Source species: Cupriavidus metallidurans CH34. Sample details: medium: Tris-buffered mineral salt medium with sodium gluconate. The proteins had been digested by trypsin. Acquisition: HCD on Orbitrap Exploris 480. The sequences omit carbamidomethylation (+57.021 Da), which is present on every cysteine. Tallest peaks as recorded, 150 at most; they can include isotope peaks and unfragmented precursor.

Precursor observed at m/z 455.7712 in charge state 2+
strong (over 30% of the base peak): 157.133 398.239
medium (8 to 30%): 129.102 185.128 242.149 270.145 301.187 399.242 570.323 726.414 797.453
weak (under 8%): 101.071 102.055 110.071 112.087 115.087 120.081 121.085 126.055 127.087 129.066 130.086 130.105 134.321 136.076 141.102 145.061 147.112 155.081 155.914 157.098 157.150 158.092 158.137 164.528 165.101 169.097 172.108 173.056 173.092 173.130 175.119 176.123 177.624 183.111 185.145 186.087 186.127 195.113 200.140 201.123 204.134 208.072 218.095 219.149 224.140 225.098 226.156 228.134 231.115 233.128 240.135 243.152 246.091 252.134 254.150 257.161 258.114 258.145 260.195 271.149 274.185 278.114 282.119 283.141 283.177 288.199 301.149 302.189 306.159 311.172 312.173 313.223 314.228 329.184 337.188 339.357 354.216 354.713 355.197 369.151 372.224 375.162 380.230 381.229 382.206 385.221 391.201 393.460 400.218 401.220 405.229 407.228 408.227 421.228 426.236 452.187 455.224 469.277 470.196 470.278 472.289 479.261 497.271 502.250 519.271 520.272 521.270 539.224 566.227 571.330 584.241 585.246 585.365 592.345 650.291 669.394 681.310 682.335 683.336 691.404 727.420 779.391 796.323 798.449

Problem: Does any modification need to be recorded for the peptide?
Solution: Nope.

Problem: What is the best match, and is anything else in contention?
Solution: IAGVTAPPGK (very strong)

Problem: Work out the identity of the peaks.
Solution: 101.071 int(AG-28) | 127.087 int(PG-28) | 129.066 int(AG) | 129.102 y1-18 | 130.086 y1-17 | 130.105 y1-18 isotope | 141.102 int(AP-28) | 147.112 y1 | 155.081 int(PG) | 157.098 int(GV) | 157.133 a2 | 158.137 a2 isotope | 169.097 int(AP) | 173.092 int(TA) | 173.130 int(VT-28) | 183.111 int(VT-18) | 185.128 b2 | 195.113 int(PP) | 201.123 int(VT) | 204.134 y2 | 224.140 b3-18 | 228.134 int(AGV) | 240.135 int(GVT-18) | 242.149 b3 | 243.152 b3 isotope | 252.134 int(PPG) | 258.145 int(GVT) | 270.145 int(TAP) | 271.149 int(TAP) isotope | 283.177 y3-18 | 301.187 y3 | 302.189 y3 isotope | 329.184 int(AGVT) | 355.197 y8-17^2 | 380.230 y4-18 | 398.239 y4 | 399.242 y4 isotope | 469.277 y5 | 470.278 y5 isotope | 570.323 y6 | 571.330 y6 isotope | 592.345 b7-18 | 669.394 y7 | 726.414 y8 | 727.420 y8 isotope | 797.453 y9 | 798.449 y9 isotope